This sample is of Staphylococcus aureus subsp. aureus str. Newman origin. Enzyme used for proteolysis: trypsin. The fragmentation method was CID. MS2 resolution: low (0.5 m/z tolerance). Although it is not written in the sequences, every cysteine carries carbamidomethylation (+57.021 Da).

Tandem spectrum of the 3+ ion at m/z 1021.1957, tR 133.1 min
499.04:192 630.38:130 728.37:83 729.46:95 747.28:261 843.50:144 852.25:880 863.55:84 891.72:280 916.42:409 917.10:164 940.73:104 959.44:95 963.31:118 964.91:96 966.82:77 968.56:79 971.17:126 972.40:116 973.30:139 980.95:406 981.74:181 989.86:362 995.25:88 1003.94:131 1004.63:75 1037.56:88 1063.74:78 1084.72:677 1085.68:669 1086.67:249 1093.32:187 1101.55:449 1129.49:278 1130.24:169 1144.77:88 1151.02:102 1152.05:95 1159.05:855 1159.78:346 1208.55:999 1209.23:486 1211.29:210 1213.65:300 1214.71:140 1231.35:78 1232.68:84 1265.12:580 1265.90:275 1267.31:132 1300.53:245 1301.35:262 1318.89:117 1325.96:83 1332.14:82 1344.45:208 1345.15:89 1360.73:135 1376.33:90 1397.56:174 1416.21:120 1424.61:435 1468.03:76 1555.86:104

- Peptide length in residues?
  Residues: 26.

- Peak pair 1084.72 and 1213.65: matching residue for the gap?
  The match is glutamate (E): gap 128.93, residue mass 129.04.

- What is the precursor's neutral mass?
  3060.565 Da, the result of (m/z minus 1.00728) times 3.

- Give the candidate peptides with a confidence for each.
  QSCSAIVDQLEQPIR(+10)LEPMNTFPVIR(+10)
Confidence in the match: 99%

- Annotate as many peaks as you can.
  630.38 b6-NH3 | 728.37 b7-H2O | 747.28 y12++ | 852.25 y14++ | 916.42 y15++ | 980.95 y16++ | 989.86 b17++ | 1037.56 y17++ | 1084.72 y9 | 1101.55 y18++ | 1159.05 y19++ | 1208.55 y20++ | 1211.29 b21++ | 1213.65 y10 | 1214.71 y10 iso1 | 1265.12 y21++ | 1300.53 y22++

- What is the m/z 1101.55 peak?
  m/z 1101.55 is y18++: the last 18 residues (QLEQPIRLEPMNTFPVIR), charge 2+.